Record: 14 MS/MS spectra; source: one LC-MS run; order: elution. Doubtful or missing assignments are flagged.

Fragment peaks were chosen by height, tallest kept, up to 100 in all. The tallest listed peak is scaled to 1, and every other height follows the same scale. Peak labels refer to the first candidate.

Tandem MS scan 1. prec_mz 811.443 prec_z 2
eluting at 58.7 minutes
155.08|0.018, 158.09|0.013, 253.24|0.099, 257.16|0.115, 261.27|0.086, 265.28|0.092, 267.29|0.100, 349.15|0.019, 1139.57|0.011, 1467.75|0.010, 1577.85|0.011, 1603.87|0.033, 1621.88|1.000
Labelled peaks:
- 158.09: y1-NH3
- 1621.88: prec
Potential peptides:
1. (+304.21)-SATGPGTAGGSVISR (60%)
2. other (40%)

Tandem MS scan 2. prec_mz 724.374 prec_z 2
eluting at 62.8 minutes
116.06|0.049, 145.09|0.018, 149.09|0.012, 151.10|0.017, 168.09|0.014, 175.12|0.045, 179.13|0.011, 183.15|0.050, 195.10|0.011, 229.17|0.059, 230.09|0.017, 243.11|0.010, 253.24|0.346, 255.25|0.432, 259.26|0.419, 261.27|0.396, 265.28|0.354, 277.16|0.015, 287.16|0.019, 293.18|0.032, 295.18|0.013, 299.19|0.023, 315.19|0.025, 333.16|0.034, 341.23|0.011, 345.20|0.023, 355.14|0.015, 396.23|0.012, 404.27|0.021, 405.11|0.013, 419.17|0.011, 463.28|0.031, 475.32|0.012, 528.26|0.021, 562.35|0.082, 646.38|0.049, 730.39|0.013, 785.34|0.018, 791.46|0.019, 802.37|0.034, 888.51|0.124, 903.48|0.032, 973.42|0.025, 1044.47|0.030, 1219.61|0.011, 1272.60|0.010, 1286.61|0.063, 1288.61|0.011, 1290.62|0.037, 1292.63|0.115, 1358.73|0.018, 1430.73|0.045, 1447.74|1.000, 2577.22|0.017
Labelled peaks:
- 175.12: y1 +R
- 802.37: y6
- 973.42: y8 +GN
- 1044.47: y9 +A
- 475.32: b2 +(+304.21)-VA
- 646.38: b4 +GN
- 903.48: b6 +PC(+57.02)
- 528.26: y4-NH3
- 785.34: y6-NH3
- 1447.74: prec
Potential peptides:
1. (+304.21)-VAGNPC(+57.02)PIC(+57.02)R (90%)
Formula: C54[13C]7H103N17[15N]2O17S2
Bond coverage: 5 of 9

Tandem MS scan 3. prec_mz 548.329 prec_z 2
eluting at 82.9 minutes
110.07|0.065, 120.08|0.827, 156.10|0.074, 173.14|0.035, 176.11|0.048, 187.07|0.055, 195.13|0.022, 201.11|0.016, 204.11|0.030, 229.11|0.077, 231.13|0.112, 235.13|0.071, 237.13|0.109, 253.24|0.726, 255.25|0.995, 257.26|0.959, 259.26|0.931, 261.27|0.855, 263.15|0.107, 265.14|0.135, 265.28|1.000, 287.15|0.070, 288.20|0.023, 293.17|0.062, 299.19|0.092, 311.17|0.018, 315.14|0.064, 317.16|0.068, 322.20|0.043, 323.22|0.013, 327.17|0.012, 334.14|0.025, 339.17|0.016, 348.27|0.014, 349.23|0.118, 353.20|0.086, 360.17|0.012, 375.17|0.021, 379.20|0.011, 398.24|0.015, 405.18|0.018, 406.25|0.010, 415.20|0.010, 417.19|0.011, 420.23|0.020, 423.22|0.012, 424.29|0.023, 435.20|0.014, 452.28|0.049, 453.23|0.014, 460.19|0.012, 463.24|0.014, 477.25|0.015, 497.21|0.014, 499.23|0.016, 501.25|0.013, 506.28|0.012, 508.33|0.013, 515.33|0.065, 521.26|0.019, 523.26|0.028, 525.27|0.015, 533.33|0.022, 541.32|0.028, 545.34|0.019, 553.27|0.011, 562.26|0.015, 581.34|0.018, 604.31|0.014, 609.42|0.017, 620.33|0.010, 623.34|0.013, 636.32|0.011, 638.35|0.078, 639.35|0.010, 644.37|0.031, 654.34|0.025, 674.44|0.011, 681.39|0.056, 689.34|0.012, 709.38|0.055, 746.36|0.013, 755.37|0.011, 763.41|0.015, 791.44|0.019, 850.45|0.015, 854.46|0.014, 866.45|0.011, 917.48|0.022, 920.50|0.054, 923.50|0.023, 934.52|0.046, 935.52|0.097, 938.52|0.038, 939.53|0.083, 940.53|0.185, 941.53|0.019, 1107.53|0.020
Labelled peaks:
- 288.20: y2 +IR
- 515.33: y5 +GAV
- 644.37: y6 +E
- 452.28: b1 +(+304.21)-F
- 581.34: b2 +E
- 638.35: b3 +G
- 709.38: b4 +A
- 620.33: b3-H2O
- 424.29: a1
- 681.39: a4
- 120.08: imm F
Potential peptides:
1. (+304.21)-FEGAVIR (90%)
Formula: C44[13C]7H83N11[15N]2O13
Bond coverage: 5 of 6

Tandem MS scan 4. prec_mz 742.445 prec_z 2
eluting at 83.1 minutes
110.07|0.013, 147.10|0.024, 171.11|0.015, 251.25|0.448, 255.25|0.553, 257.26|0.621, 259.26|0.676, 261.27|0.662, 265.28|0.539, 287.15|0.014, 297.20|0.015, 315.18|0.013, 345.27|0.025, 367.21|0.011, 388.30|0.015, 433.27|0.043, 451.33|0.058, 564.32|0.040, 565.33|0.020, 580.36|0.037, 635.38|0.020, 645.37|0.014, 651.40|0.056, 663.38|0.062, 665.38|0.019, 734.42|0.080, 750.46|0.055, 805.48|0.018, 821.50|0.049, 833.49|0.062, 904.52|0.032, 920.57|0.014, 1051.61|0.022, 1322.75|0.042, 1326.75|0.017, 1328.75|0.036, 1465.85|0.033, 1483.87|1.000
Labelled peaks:
- 580.36: y2 +EK(+304.21)
- 651.40: y3 +A
- 750.46: y4 +V
- 821.50: y5 +A
- 920.57: y6 +V
- 1051.61: y7 +M
- 433.27: b1 +(+304.21)-Q
- 564.32: b2 +M
- 663.38: b3 +V
- 734.42: b4 +A
- 833.49: b5 +V
- 904.52: b6 +A
- 645.37: b3-H2O
- 635.38: a3
- 1483.87: prec
Potential peptides:
1. (+304.21)-QMVAVAEK(+304.21) (90%)
Formula: C53[13C]14H116N12[15N]4O18S
Bond coverage: 6 of 7

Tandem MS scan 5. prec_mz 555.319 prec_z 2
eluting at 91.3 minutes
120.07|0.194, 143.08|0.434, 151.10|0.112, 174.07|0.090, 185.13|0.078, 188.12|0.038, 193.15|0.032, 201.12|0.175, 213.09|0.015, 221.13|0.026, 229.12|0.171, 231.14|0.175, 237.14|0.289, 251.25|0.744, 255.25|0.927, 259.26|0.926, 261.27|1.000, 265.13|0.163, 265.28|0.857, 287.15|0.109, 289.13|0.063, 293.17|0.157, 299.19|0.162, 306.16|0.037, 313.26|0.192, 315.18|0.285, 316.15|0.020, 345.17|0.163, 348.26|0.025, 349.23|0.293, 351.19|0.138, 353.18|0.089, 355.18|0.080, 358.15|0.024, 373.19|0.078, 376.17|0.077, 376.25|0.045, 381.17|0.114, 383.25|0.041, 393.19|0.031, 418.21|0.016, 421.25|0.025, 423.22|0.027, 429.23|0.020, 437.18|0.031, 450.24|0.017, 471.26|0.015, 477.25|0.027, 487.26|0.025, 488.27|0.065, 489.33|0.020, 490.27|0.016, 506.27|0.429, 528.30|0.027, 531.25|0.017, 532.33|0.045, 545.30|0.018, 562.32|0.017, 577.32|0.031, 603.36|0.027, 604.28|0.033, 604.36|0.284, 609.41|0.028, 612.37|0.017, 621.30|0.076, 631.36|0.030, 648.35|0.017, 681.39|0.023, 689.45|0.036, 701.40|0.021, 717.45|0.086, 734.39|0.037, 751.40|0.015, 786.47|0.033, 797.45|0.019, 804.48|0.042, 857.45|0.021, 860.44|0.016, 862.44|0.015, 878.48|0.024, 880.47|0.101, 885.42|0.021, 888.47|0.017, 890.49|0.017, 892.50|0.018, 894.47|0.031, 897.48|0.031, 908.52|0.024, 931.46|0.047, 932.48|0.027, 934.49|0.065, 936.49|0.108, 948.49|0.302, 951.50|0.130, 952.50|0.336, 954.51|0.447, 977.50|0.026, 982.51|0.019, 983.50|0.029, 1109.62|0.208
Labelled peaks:
- 306.16: y2 +MR
- 393.19: y3 +S
- 506.27: y4 +L
- 621.30: y5 +D
- 734.39: y6 +L
- 376.25: b1 +(+304.21)-A
- 489.33: b2 +L
- 604.36: b3 +D
- 717.45: b4 +L
- 804.48: b5 +S
- 289.13: y2-NH3
- 376.17: y3-NH3
- 488.27: y4-H2O
- 604.28: y5-NH3
- 786.47: b5-H2O
- 348.26: a1
- 689.45: a4
- 1109.62: prec
Potential peptides:
1. (+304.21)-ALDLSMR (90%)
Formula: C41[13C]7H85N11[15N]2O14S
Bond coverage: 5 of 6

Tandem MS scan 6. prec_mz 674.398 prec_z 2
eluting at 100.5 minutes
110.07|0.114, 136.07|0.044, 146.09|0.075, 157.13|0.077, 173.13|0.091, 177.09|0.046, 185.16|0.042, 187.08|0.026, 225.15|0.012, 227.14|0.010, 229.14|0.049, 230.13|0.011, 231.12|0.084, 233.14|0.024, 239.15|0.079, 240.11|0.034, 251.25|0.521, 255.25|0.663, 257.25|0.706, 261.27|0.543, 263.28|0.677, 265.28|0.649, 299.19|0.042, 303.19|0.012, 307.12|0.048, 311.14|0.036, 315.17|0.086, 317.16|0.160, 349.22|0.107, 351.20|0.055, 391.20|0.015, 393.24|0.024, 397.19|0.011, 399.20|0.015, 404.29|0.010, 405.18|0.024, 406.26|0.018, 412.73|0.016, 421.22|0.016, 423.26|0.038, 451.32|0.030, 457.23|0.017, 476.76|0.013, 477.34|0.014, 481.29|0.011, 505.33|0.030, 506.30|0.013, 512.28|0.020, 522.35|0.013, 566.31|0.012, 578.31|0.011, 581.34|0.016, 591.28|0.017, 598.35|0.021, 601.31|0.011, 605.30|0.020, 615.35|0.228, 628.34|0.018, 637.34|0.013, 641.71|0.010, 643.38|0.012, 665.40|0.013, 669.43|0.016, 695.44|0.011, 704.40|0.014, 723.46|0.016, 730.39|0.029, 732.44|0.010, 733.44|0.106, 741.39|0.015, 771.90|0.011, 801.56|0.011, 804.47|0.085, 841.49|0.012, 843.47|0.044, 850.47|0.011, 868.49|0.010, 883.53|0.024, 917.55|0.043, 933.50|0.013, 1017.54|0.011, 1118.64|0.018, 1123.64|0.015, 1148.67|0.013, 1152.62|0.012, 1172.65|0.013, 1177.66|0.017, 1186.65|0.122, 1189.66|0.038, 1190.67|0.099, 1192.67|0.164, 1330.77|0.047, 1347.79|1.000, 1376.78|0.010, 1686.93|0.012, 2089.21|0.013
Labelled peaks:
- 615.35: y5
- 730.39: y6 +D
- 843.47: y7 +L
- 406.26: b1 +(+304.21)-T
- 505.33: b2 +V
- 733.44: b4 +LD
- 804.47: b5 +A
- 917.55: b6 +L
- 477.34: a2
- 665.40: prec-H2O^2+
- 1347.79: prec
Potential peptides:
1. (+304.21)-TVLDALQQR (90%)
Formula: C52[13C]7H103N15[15N]2O18
Bond coverage: 6 of 8

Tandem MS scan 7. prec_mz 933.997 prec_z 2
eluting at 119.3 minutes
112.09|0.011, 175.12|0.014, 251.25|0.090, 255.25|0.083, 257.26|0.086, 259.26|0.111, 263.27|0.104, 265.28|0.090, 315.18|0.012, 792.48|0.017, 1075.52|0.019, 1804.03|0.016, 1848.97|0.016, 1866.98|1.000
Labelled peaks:
- 175.12: y1 +R
- 1075.52: y10
- 792.48: b5
- 1866.98: prec
- 112.09: imm R-NH3
Potential peptides:
1. (+304.21)-VTSSIPAFDLQDGGR (60%)
2. other (40%)

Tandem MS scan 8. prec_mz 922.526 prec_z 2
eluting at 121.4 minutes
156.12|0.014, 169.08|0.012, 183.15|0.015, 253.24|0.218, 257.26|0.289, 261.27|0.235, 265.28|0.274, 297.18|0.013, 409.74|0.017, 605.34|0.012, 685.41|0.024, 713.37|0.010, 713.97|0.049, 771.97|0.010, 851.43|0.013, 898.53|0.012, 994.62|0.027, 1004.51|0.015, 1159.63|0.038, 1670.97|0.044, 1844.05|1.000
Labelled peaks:
- 685.41: y3 +FSK(+304.21)
- 994.62: y6 +PLV
- 713.97: y7^2+ +K(+304.21)
- 1670.97: y9 +ED
- 1159.63: b7
- 1844.05: prec
Potential peptides:
1. (+42.01)-MEDK(+304.21)PLVFSK(+304.21) (90%)
Formula: C72[13C]14H140N14[15N]4O23S
Bond coverage: 4 of 9

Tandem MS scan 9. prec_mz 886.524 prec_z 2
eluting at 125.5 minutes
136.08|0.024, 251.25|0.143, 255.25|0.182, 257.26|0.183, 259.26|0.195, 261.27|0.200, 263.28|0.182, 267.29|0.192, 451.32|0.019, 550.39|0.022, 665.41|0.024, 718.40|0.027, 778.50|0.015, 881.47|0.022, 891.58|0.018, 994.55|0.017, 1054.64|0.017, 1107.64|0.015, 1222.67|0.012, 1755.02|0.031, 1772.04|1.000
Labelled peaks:
- 451.32: y1 +K(+304.21)
- 550.39: y2 +V
- 665.41: y3 +D
- 778.50: y4 +I
- 891.58: y5 +L
- 1054.64: y6 +Y
- 718.40: b4
- 881.47: b5 +Y
- 994.55: b6 +L
- 1107.64: b7 +I
- 1222.67: b8 +D
- 1772.04: prec
- 136.08: imm Y
Potential peptides:
1. (+304.21)-ENGIYLIDVK(+304.21) (90%)
Formula: C69[13C]14H136N14[15N]4O23
Bond coverage: 6 of 9

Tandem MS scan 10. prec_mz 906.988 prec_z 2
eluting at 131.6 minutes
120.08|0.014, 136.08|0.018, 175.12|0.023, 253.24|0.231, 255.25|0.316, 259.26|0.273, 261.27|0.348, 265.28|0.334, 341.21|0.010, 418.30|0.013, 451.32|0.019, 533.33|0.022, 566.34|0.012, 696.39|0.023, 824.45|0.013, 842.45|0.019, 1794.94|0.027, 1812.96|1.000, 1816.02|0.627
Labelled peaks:
- 451.32: y1 +K(+304.21)
- 566.34: y2 +D
- 842.45: y4 +FE
- 418.30: b1 +(+304.21)-I
- 533.33: b2 +D
- 696.39: b3 +Y
- 824.45: b4 +Q
- 1812.96: prec
- 120.08: imm F
- 136.08: imm Y
Potential peptides:
1. (+304.21)-IDYQFFEDK(+304.21) (90%)
Formula: C73[13C]14H127N13[15N]4O24
Bond coverage: 7 of 8

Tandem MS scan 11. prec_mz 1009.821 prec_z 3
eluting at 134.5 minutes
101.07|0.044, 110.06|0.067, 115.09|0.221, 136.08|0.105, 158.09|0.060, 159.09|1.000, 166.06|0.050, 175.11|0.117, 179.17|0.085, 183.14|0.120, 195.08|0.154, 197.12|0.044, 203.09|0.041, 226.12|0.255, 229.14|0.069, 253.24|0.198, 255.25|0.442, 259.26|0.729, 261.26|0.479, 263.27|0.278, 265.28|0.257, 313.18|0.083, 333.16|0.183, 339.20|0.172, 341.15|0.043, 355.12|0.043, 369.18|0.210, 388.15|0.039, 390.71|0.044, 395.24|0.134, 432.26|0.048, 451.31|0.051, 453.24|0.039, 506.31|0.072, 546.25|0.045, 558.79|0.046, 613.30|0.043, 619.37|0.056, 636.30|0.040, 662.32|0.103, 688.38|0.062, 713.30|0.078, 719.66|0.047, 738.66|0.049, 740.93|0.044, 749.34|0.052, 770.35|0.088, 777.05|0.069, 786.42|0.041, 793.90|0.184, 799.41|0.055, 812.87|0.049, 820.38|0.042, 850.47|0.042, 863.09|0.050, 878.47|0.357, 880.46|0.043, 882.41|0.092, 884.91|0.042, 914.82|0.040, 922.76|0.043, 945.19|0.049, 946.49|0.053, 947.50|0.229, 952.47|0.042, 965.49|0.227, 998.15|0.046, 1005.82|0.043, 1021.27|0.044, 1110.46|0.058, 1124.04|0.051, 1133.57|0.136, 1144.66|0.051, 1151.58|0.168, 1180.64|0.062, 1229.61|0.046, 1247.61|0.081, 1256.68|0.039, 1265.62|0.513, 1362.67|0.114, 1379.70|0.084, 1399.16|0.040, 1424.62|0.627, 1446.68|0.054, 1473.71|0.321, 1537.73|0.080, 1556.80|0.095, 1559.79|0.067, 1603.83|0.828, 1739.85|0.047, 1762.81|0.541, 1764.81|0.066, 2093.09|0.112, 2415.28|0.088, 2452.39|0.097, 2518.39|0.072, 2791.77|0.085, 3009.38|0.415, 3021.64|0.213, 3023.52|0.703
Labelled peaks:
- 432.26: y4
- 662.32: y6 +DD
- 749.34: y7 +S
- 820.38: y8 +A
- 1424.62: y14
- 1537.73: y15 +I
- 1762.81: y17 +PQ
- 619.37: b3 +(+304.21)-TVN
- 878.47: b5 +C(+57.02)V
- 965.49: b6 +S
- 1151.58: b7 +W
- 1265.62: b8 +N
- 1362.67: b9 +P
- 1603.83: b11 +QI
- 158.09: y1-NH3
- 947.50: b6-H2O
- 1133.57: b7-H2O
- 1247.61: b8-H2O
- 1473.71: b10-NH3
- 850.47: a5
- 339.20: int PQI
- 453.24: int NPQI
- 159.09: imm W
Potential peptides:
1. (+304.21)-TVNC(+57.02)VSWNPQIPSMMASASDDGTVR (99%)
Formula: C120[13C]7H204N34[15N]2O43S3
Bond coverage: 12 of 24

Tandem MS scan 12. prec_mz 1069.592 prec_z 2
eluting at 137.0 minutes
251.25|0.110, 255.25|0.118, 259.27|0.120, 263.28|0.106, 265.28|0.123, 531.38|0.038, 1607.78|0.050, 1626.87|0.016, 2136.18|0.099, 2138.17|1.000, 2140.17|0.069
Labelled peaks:
- 1607.78: y11
- 531.38: b2 +(+304.21)-IL
- 2138.17: prec
Potential peptides:
1. (+304.21)-ILPPNSVWMEDTK(+304.21) (60%)
2. other (40%)

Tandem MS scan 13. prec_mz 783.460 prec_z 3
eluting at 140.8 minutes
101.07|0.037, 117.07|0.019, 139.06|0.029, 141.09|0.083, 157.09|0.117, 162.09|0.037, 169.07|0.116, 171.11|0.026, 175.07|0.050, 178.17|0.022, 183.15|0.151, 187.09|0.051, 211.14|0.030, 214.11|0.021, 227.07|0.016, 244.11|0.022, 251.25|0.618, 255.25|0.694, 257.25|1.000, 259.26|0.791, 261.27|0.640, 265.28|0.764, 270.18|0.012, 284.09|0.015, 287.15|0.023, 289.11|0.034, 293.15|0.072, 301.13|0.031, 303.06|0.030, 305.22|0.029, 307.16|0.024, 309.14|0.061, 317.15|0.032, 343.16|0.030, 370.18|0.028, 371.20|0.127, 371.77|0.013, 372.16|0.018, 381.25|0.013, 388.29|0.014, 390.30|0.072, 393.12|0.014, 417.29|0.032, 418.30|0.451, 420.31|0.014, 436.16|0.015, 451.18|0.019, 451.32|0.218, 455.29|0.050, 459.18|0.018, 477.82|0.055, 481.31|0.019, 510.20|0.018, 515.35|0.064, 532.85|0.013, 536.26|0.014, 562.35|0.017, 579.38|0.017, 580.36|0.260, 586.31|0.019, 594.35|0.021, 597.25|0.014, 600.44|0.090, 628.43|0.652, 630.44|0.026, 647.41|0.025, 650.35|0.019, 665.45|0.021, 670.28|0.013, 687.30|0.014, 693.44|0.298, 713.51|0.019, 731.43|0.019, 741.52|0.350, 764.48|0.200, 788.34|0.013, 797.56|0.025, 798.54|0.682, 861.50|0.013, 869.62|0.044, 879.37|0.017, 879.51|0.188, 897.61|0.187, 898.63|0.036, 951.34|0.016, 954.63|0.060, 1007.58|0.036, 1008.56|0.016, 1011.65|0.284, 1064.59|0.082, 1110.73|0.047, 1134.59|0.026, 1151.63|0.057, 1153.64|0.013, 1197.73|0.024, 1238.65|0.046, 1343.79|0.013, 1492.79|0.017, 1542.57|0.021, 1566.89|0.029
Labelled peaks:
- 451.32: y1 +K(+304.21)
- 580.36: y2 +E
- 693.44: y3 +L
- 764.48: y4 +A
- 879.51: y5 +D
- 1007.58: y6 +Q
- 1064.59: y7 +G
- 1151.63: y8 +S
- 1238.65: y9 +S
- 418.30: b1 +(+304.21)-I
- 515.35: b2 +P
- 628.43: b3 +I
- 741.52: b4 +I
- 798.54: b5 +G
- 897.61: b6 +V
- 954.63: b7 +G
- 1011.65: b8 +G
- 1110.73: b9 +V
- 1197.73: b10 +S
- 562.35: y2-H2O
- 861.50: y5-H2O
- 1134.59: y8-NH3
- 1566.89: b14-H2O
- 390.30: a1
- 600.44: a3
- 381.25: int PIIG
- 101.07: imm Q
- 305.22: whole tag
Potential peptides:
1. (+304.21)-IPIIGVGGVSSGQDALEK(+304.21) (99%)
Formula: C92[13C]14H180N22[15N]4O32
Bond coverage: 17 of 17

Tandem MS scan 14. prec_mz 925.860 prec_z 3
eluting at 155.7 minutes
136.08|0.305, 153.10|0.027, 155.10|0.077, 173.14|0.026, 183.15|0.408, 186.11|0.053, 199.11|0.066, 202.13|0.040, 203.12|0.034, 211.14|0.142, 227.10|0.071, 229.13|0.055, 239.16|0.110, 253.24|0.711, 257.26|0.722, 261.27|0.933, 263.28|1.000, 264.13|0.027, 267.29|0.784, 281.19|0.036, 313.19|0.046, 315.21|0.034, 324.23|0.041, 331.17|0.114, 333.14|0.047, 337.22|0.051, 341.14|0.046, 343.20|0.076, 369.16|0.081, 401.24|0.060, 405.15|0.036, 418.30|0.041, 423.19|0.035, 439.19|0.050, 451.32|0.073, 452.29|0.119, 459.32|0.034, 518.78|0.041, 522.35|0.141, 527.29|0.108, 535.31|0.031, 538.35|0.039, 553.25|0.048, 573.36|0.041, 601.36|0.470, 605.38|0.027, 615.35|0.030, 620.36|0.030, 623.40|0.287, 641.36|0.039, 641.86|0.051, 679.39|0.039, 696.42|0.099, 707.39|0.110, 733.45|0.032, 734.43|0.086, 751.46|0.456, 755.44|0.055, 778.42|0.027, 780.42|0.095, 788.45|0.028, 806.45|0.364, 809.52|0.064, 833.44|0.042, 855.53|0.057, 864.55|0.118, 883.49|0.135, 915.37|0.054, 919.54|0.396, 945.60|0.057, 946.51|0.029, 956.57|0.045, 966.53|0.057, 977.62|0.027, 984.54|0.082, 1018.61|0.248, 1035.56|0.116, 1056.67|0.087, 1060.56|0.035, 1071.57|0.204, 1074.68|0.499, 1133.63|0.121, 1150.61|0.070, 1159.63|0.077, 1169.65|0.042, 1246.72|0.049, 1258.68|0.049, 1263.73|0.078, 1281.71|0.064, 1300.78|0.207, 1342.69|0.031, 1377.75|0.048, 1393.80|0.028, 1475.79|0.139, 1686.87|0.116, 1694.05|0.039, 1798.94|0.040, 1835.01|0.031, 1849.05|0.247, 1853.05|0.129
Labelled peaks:
- 451.32: y1 +K(+304.21)
- 522.35: y2 +A
- 623.40: y3 +T
- 751.46: y4 +Q
- 864.55: y5 +I
- 977.62: y6 +L
- 1074.68: y7 +P
- 1300.78: y9 +PE
- 418.30: b1 +(+304.21)-I
- 620.36: b3 +SD
- 707.39: b4 +S
- 806.45: b5 +V
- 919.54: b6 +L
- 1018.61: b7 +V
- 1133.63: b8 +D
- 1246.72: b9 +I
- 1475.79: b11 +ND
- 1798.94: b14 +PEP
- 733.45: y4-H2O
- 734.43: y4-NH3
- 1056.67: y7-H2O
- 788.45: b5-H2O
- 679.39: a4
Potential peptides:
1. (+304.21)-ISDSVLVDINDPEPLIQTAK(+304.21) (99%)
Formula: C111[13C]14H209N25[15N]4O40
Bond coverage: 16 of 19
Likely interfering peptide: (+304.21)-LGEDNINVVEGNEQFISASK(+304.21), 3+, precursor 924.50. Ions: y2 538.35, y4 696.42, b6 946.51, y6 956.57, b7 1060.56, b8 1159.63

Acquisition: Sample from Cricetulus griseus. Proteins were subjected to digestion with trypsin. These spectra were measured on timsTOF Pro.